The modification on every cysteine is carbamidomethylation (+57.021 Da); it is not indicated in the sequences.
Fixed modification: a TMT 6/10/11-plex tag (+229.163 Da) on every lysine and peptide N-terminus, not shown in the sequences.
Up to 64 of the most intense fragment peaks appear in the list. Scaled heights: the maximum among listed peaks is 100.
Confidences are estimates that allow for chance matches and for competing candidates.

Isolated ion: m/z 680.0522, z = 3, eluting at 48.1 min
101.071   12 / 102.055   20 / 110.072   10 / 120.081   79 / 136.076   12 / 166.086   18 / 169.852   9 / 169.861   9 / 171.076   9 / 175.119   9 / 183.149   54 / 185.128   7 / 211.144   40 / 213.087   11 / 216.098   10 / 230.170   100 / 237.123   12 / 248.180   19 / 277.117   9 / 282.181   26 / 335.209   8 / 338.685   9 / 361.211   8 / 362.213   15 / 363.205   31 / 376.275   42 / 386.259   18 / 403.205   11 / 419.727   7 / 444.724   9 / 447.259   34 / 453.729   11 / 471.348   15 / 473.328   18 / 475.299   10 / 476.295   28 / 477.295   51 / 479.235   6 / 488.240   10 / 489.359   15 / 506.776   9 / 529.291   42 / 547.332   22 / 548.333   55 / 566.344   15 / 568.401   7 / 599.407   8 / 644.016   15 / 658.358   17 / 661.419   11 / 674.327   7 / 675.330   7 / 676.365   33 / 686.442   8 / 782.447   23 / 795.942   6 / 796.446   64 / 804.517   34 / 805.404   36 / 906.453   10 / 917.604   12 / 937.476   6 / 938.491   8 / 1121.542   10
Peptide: GNAGFETSQIKPIAF
Est. probability: 0.99
Mods: only the fixed ones | Molecular formula: C88[13C]8H150N20[15N]2O26 | Calculated mass: 2037.1301 Da | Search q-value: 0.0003 | Source protein: Tripartite tricarboxylate transporter substrate binding protein (DQK91_02530, A0A6P1ZLY3) | Residues whose order the peaks leave open: G1-G4, S8-Q9, P12-I13
Identified fragments:
101.071   12 <imm. Q> / 102.055   20 <imm. E> / 110.072   10 <n/a> / 120.081   79 <imm. F> / 136.076   12 <n/a> / 166.086   18 <y(1)> / 169.852   9 <n/a> / 169.861   9 <n/a> / 171.076   9 <n/a> / 175.119   9 <n/a> / 183.149   54 <n/a> / 185.128   7 <n/a> / 211.144   40 <n/a> / 213.087   11 <n/a> / 216.098   10 <n/a> / 230.170   100 <whole tag> / 237.123   12 <y(2)> / 248.180   19 <n/a> / 277.117   9 <n/a> / 282.181   26 <int. PIA> / 335.209   8 <n/a> / 338.685   9 <n/a> / 361.211   8 <n/a> / 362.213   15 <n/a> / 363.205   31 <n/a> / 376.275   42 <n/a> / 386.259   18 <n/a> / 403.205   11 <n/a> / 419.727   7 <n/a> / 444.724   9 <n/a> / 447.259   34 <y(4)> / 453.729   11 <n/a> / 471.348   15 <n/a> / 473.328   18 <n/a> / 475.299   10 <n/a> / 476.295   28 <n/a> / 477.295   51 <n/a> / 479.235   6 <n/a> / 488.240   10 <n/a> / 489.359   15 <n/a> / 506.776   9 <n/a> / 529.291   42 <b(4)> / 547.332   22 <n/a> / 548.333   55 <n/a> / 566.344   15 <n/a> / 568.401   7 <int. IKP> / 599.407   8 <int. QIK> / 644.016   15 <n/a> / 658.358   17 <n/a> / 661.419   11 <n/a> / 674.327   7 <n/a> / 675.330   7 <n/a> / 676.365   33 <b(5)> / 686.442   8 <int. SQIK> / 782.447   23 <n/a> / 795.942   6 <n/a> / 796.446   64 <b(11)^2> / 804.517   34 <y(5)> / 805.404   36 <b(6)> / 906.453   10 <b(7)> / 917.604   12 <y(6)> / 937.476   6 <n/a> / 938.491   8 <n/a> / 1121.542   10 <b(9)>

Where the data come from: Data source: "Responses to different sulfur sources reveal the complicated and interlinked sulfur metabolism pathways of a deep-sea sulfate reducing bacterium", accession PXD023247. Biological source: Oceanidesulfovibrio marinus. Recorded for this sample: run type: fraction series; strain: CS1; material: cells. Cleaved with trypsin. The peptide ions were fragmented by HCD; the mass spectrometer was Q Exactive Plus.